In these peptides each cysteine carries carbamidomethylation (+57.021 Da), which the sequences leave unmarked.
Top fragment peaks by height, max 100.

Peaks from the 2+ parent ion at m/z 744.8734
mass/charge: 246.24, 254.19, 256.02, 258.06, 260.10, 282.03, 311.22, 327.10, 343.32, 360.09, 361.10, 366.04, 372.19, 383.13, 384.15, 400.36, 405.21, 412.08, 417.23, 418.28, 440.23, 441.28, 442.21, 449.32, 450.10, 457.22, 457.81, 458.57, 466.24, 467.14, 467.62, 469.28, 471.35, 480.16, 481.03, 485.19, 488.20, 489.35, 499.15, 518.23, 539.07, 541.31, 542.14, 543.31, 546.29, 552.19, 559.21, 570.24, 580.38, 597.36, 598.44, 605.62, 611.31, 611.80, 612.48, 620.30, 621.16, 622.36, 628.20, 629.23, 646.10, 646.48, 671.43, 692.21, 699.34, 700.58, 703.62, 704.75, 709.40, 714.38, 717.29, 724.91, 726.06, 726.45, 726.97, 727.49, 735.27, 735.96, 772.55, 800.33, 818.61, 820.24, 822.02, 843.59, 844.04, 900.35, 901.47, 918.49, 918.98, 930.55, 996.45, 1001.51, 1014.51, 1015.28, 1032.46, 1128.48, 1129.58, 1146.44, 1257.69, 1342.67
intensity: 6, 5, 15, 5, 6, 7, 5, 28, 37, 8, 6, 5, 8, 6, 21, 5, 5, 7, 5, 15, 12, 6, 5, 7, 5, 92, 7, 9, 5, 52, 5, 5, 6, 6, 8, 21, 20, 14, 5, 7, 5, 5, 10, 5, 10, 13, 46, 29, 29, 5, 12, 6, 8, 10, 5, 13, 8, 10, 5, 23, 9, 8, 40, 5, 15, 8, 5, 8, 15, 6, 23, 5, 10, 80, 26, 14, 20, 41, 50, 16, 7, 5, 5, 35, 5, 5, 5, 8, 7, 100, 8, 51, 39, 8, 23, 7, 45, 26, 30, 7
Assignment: ACQQASATTINPVK (prob. 99%)
Modified residues: only the fixed ones
Formula: C61H105N19O22S
Theoretical neutral mass: 1487.7402 Da
Precursor mass error: -5.4 ppm
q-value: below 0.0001
From protein: NYN domain-containing protein (AB1Y20_013450, A0AB34IHS0)
Observed mass: 1487.732 Da
Order not shown by the fragments: none
Interpreted peaks: y2 = 246.24 | y3 = 343.32 | b3 = 360.09 | y4-NH3 = 440.23 | y4 = 457.22 | b4 = 488.20 | b5-H2O = 541.31 | b5-NH3 = 542.14 | b5-NH3 iso1 = 543.31 | b5 = 559.21 | y5 = 570.24 | y12-H2O(2+) = 620.30 | b6-H2O = 628.20 | b6-NH3 = 629.23 | y6 = 671.43 | b7-H2O = 699.34 | y13(2+) = 709.40 | b7 = 717.29 | prec-H2O(2+) = 735.96 | y7 = 772.55 | b8-H2O = 800.33 | y8 = 843.59 | y9 = 930.55 | y10 = 1001.51 | b10-H2O = 1014.51 | b10 = 1032.46 | b11-H2O = 1128.48 | y11 = 1129.58 | b11 = 1146.44 | y12 = 1257.69 | b13 = 1342.67

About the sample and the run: Biological source: Prymnesium parvum. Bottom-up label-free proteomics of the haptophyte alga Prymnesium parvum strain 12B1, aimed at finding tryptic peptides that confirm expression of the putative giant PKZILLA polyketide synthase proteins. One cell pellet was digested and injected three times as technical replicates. The peptides come from proteins digested with trypsin. Instrument used: Orbitrap Fusion. Fragmentation used: CID. The fragment scans are low resolution (about ±0.5 m/z).